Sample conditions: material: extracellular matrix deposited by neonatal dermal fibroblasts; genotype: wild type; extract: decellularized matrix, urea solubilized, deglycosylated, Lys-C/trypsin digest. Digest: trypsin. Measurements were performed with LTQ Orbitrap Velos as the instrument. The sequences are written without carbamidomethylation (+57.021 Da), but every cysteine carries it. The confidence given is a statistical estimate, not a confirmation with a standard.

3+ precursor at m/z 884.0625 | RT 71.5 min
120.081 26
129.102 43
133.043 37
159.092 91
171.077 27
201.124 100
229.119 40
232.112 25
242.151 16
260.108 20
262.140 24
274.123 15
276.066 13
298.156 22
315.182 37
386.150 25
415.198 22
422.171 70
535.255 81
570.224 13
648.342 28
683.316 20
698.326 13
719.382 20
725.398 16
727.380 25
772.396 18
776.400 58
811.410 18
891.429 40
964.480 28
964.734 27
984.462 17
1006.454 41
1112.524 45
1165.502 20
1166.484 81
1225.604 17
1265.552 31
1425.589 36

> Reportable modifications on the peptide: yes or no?
Yes. To report: deamidation on N15.

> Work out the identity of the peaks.
129.102 y1-H2O
133.043 imm(C(cam))
159.092 imm(W)
201.124 a2
229.119 b2
232.112 int CV-CO
242.151 int QI
260.108 int CV
262.140 y2
274.123 int IC
276.066 int CD
315.182 int WK
386.150 int PCQ
415.198 b3
422.171 y3
535.255 y4
648.342 y5
683.316 int PSPCQI
719.382 y6
727.380 b6
776.400 y7
891.429 y8
984.462 b8
1006.454 y9
1112.524 b9
1166.484 y10
1225.604 b10
1265.552 y11
1425.589 y12

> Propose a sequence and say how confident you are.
{"DIWKPSPCQICVCDN[+0.9840]GAILCDK": 0.99}

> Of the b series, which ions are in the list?
b2, b3, b6, b8, b9 and b10.

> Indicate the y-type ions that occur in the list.
y2, y3, y4, y5, y6, y7, y8, y9, y10, y11 and y12.